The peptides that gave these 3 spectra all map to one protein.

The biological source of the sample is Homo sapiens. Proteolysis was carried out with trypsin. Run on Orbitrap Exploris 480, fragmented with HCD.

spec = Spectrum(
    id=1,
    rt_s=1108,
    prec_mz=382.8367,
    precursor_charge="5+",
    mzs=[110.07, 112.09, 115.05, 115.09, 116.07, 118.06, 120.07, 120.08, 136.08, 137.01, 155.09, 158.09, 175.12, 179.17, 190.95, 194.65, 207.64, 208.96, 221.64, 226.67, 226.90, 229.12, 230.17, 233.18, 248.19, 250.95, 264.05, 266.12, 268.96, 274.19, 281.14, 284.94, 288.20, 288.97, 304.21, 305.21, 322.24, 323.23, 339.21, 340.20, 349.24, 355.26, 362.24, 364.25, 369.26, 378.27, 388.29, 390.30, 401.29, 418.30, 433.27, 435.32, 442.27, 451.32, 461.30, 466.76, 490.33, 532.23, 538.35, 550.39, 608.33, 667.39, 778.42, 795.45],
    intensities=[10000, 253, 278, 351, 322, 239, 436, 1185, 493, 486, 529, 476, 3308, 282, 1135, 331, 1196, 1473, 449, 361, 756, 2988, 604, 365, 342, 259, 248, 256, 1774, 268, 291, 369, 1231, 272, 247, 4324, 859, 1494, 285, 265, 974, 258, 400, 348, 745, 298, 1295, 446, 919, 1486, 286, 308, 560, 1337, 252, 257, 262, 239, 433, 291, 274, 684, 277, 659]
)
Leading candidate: [+304.2071]-IQK[+304.2071]HQEHILR, 99%
What each peak is: 175.12 [y1]; 288.20 [y2]; 401.29 [y3]; 538.35 [y4]; 667.39 [y5]; 795.45 [y6]; 466.76 [y7^2+]; 418.30 [b1]; 158.09 [y1-NH3]; 778.42 [y6-NH3]; 390.30 [a1]; 532.23 [internal HQEH]; 110.07 [immonium H]; 112.09 [immonium R-NH3]; 305.21 [cleaved tag]

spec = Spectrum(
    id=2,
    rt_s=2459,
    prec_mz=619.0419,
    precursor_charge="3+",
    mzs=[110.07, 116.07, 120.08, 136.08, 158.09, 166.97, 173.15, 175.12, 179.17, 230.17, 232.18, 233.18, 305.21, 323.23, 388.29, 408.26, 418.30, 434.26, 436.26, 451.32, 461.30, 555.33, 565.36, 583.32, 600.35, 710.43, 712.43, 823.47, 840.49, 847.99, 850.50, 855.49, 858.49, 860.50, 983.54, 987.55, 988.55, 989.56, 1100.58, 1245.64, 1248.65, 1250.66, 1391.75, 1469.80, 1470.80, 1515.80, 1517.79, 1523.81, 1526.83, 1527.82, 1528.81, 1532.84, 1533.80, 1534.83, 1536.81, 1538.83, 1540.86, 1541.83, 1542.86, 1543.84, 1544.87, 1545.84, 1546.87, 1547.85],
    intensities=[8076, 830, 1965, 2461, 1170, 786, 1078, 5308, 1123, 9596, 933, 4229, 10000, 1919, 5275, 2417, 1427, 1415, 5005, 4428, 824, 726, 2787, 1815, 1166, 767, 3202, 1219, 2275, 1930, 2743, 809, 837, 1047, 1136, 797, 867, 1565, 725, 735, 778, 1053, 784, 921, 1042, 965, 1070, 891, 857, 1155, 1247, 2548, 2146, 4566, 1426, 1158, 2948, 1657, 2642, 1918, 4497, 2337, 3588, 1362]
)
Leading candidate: [+304.2071]-MFK[+304.2071]QFNK[+304.2071], 99%
What each peak is: 451.32 [y1]; 565.36 [y2]; 712.43 [y3]; 840.49 [y4]; 710.43 [y6^2+]; 436.26 [b1]; 583.32 [b2]; 823.47 [y4-NH3]; 408.26 [a1]; 555.33 [a2]; 120.08 [immonium F]; 305.21 [cleaved tag]

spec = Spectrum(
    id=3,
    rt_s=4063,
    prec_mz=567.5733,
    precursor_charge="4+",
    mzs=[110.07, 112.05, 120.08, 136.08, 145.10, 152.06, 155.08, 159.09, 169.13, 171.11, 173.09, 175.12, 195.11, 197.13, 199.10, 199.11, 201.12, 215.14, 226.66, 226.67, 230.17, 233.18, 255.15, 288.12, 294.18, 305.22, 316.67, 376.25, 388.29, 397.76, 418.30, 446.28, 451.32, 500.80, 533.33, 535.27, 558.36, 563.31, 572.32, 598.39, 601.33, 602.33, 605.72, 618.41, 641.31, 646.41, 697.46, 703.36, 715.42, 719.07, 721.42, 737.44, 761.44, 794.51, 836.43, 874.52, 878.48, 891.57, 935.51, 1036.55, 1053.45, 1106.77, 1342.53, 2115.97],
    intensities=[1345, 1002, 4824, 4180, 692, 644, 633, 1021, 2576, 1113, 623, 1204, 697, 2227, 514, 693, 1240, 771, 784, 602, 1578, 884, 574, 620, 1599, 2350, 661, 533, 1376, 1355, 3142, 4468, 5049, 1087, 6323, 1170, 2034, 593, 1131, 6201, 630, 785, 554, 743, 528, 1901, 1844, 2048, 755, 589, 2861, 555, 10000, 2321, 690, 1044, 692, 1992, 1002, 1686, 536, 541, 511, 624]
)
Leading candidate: [+304.2071]-LDLDLTADSQPPVFK[+304.2071], 99%
What each peak is: 451.32 [y1]; 598.39 [y2]; 697.46 [y3]; 794.51 [y4]; 397.76 [y4^2+]; 891.57 [y5]; 446.28 [y5^2+]; 418.30 [b1]; 533.33 [b2]; 646.41 [b3]; 761.44 [b4]; 874.52 [b5]; 602.33 [y8-H2O^2+]; 618.41 [a3]; 145.10 [internal TA-CO]; 155.08 [internal TA-H2O]; 169.13 [internal PV-CO]; 173.09 [internal TA]; 195.11 [internal PP]; 197.13 [internal PV]; 215.14 [internal LT]; 288.12 [internal TAD]; 294.18 [internal PPV]; 120.08 [immonium F]; 305.22 [cleaved tag]

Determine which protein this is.
Transcription intermediary factor 1-beta (TRIM28, Q13263).

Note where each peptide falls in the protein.
IQKHQEHILR (338-347), LDLDLTADSQPPVFK (493-507), MFKQFNK (768-774).

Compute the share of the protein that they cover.
Coverage 4% (32/835 residues).